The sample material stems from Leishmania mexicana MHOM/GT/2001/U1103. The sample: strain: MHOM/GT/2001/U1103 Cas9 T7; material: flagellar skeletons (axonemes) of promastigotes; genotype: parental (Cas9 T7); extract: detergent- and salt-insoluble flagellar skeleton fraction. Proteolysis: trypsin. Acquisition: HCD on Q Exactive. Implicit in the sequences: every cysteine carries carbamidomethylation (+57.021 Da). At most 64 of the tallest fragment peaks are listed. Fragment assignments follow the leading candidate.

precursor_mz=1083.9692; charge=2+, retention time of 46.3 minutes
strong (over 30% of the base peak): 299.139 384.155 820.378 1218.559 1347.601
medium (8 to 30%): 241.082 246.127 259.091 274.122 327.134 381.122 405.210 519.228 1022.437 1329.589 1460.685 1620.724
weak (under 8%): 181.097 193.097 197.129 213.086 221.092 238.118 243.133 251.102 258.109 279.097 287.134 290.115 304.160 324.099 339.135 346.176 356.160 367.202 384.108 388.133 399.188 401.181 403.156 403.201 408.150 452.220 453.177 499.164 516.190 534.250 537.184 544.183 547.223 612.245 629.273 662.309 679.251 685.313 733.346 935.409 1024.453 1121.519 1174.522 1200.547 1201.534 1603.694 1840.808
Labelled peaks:
* 304.160 = y(2)
* 405.210 = y(3)
* 534.250 = y(4)
* 662.309 = y(5)
* 733.346 = y(6)
* 820.378 = y(7)
* 935.409 = y(8)
* 1022.437 = y(9)
* 1218.559 = y(11)
* 1347.601 = y(12)
* 1460.685 = y(13)
* 1620.724 = y(14)
* 1840.808 = y(16)
* 327.134 = b(2)
* 384.155 = b(3)
* 547.223 = b(4)
* 287.134 = y(2)-NH3
* 1200.547 = y(11)-H2O
* 1201.534 = y(11)-NH3
* 1329.589 = y(12)-H2O
* 1603.694 = y(14)-NH3
* 299.139 = a(2)
* 356.160 = a(3)
* 193.097 = internal YG-CO
* 197.129 = internal PV
* 221.092 = internal YG
* 243.133 = internal IE
* 246.127 = internal CI-CO
* 258.109 = internal QE
* 274.122 = internal CI
* 324.099 = internal YC
* 381.122 = internal GYC
* 399.188 = internal PVSD
* 544.183 = internal YGYC
Possible peptides:
  YYGYCIEPVSDSAQETER - 99%
Modified residues: only the fixed ones
Molecular formula: C93H135N23O35S
Error: +1.2 ppm
Cleavages seen: 14 of 17
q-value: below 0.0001
Protein: DM10 domain-containing protein (LMXM_27_0870, E9AYY9)
Location: 97-114
Organism: Leishmania mexicana